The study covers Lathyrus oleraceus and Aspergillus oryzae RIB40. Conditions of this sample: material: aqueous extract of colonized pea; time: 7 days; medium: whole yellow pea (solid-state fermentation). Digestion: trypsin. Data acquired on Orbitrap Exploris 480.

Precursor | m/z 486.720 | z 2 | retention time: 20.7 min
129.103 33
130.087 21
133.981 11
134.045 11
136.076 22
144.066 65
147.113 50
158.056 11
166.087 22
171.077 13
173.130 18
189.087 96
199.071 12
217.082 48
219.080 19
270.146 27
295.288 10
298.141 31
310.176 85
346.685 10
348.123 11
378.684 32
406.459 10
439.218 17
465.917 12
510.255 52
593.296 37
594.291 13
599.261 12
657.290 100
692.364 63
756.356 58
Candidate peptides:
* DTVM(+15.99)AEYK	99%
Modified residues: oxidation on M4 | Share of listed intensity explained: 77% | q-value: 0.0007 | Source protein: pectinesterase (AO090020000404, Q2U4C1) | Location: 326-333 | Measured neutral mass: 971.425 Da | Order not shown by the fragments: D1-T2
Assignments: y1-18 at 129.103 | y1-17 at 130.087 | immonium Y at 136.076 | y1 at 147.113 | a2 at 189.087 | b2-18 at 199.071 | b2 at 217.082 | M(+15.99)A internal at 219.080 | b3-18 at 298.141 | y2 at 310.176 | y6-64^2 at 346.685 | M(+15.99)AE internal at 348.123 | y6^2 at 378.684 | y3 at 439.218 | y4 at 510.255 | y5-64 at 593.296 | y5 at 657.290 | y6-64 at 692.364 | y6 at 756.356